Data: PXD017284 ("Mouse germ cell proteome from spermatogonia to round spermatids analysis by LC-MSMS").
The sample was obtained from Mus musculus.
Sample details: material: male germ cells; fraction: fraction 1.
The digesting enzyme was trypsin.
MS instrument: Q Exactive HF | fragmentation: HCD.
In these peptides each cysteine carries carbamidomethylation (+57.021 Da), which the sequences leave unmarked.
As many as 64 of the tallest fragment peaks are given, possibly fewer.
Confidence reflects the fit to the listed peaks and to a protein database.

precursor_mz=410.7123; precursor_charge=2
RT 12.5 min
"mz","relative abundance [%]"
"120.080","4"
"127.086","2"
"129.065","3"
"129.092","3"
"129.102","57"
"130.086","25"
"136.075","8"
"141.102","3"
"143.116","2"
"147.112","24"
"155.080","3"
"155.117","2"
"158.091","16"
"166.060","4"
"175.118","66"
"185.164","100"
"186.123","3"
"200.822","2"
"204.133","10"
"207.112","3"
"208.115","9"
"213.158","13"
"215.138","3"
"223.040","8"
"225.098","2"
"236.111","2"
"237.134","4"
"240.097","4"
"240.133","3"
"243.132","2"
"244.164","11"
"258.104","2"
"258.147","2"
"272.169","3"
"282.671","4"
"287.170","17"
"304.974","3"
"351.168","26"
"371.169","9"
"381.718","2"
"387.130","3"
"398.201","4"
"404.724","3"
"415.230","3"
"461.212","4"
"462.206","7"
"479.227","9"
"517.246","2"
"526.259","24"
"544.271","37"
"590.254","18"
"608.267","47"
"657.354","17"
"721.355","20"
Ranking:
1) VIEQM(ox)GK: 0.99
Theoretical neutral mass: 819.4160 Da
Precursor error: -7.3 ppm
Share of listed intensity explained: 65%
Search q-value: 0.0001
Precursor neutral mass: 819.410 Da
Order not fixed by the main ion series: none
Ion assignments: 185.16 (a2+), 129.10 (y1-H2O+), 608.27 (y5+), 544.27 (y5-CH4SO+), 351.17 (y3+), 130.09 (y1-NH3+), 147.11 (y1+), 721.36 (y6+), 590.25 (y5-H2O+), 287.17 (y3-CH4SO+), 657.35 (y6-CH4SO+), 213.16 (b2+), 204.13 (y2+), 479.23 (y4+), 461.21 (y4-H2O+), 415.23 (y4-CH4SO+), 215.14 (internal-IE-CO), 186.12 (y2-H2O+), 243.13 (internal-IE)